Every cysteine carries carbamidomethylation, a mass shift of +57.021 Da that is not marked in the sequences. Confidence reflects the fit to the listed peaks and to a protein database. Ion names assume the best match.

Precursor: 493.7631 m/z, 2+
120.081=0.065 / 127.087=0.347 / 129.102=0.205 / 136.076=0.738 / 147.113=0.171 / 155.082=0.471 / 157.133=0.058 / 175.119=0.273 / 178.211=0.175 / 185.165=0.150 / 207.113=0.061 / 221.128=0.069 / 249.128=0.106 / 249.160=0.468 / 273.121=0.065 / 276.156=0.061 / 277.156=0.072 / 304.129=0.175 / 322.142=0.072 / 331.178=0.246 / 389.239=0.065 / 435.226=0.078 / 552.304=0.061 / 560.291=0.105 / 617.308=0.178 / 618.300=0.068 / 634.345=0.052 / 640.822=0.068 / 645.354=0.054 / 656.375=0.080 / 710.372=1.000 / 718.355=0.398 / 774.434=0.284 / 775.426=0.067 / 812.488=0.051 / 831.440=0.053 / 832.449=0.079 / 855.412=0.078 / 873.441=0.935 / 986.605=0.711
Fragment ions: 147.113 -> y1 +K, 276.156 -> y2 +E, 389.239 -> y3 +L, 552.304 -> y4 +Y, 710.372 -> y6 +GT, 873.441 -> y7 +Y, 277.156 -> b2 +IY, 435.226 -> b4 +GT, 129.102 -> y1-H2O, 249.160 -> a2, 304.129 -> internal YGT-H2O, 322.142 -> internal YGT, 136.076 -> imm. Y
Peptide call: IYGTYLEK (99%)
PTMs: none
Molecular formula: C47H71N9O14
Mass error: -0.4 ppm
Share of listed intensity explained: 48%
Precursor neutral mass: 985.512 Da
Stretches of unproven order: G3-T4

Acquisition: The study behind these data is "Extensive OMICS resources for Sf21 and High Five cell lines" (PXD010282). The study covers Spodoptera frugiperda and Trichoplusia ni. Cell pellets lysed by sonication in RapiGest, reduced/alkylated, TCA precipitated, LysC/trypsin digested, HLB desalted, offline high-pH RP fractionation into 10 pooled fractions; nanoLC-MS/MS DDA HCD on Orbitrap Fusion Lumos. Protein digestion was performed with trypsin. Fragment peaks have been charge-reduced to 1+ wherever their charge could be determined.